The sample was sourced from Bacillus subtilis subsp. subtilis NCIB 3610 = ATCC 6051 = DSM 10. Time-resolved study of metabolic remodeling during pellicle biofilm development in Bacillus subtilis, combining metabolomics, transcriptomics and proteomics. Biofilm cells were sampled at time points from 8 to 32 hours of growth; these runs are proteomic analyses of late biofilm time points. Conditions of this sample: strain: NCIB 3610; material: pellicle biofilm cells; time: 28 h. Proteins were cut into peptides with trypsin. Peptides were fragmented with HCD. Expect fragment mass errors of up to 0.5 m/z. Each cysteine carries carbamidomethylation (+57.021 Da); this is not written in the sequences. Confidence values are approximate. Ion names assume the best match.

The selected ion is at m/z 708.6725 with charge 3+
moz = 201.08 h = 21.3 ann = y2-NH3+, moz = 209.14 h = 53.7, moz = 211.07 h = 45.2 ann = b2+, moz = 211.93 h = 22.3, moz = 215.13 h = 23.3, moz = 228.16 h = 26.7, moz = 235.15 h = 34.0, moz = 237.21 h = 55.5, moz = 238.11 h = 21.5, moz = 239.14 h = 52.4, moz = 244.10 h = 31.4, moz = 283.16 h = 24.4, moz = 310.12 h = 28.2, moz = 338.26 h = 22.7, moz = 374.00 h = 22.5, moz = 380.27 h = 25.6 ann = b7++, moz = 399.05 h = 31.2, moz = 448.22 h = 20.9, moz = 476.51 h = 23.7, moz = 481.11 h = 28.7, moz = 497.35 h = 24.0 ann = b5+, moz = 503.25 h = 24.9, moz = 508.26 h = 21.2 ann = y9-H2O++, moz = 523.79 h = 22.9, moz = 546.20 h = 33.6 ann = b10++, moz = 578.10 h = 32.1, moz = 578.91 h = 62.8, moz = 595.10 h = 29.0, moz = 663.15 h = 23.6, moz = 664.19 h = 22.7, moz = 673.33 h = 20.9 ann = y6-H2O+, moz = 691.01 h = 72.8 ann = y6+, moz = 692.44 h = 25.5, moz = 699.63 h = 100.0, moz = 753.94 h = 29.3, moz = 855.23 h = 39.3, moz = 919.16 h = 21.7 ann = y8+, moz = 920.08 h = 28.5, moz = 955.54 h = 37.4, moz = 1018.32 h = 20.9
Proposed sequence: LPNTADFFNANLDNPDFAK - weak
Precursor neutral mass: 2122.996 Da